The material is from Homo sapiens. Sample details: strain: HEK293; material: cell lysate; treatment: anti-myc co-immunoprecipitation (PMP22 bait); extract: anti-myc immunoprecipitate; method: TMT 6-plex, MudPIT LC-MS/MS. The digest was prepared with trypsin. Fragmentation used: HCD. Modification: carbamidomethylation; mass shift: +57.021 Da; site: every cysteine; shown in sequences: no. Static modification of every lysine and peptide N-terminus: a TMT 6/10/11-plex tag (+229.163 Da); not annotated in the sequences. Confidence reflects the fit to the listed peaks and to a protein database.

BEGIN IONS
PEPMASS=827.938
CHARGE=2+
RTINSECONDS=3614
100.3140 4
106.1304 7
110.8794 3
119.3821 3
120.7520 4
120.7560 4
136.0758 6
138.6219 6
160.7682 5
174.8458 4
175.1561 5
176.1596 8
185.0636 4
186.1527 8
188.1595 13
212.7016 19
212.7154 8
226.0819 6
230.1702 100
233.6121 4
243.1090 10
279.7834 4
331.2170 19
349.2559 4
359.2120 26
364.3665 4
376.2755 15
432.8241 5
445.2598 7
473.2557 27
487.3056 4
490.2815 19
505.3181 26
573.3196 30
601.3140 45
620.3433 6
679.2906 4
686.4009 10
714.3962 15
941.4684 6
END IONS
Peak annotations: {"230.17": "intact tag", "601.31": "b3+", "573.32": "a3+", "473.26": "b2+", "505.32": "y2+", "359.21": "b1+", "331.22": "a1+", "376.28": "y1+", "714.40": "b4+", "686.40": "a4+", "243.11": "internal NQ", "445.26": "a2+", "136.08": "immonium Y", "620.34": "y3+", "941.47": "y6+", "487.31": "y2-H2O+"}
Peptide: ENQIYSADEK (prob. 99%)
Cleavages seen: 7 of 9
Measured neutral mass: 1653.861 Da
Stretches of unproven order: Y5-A7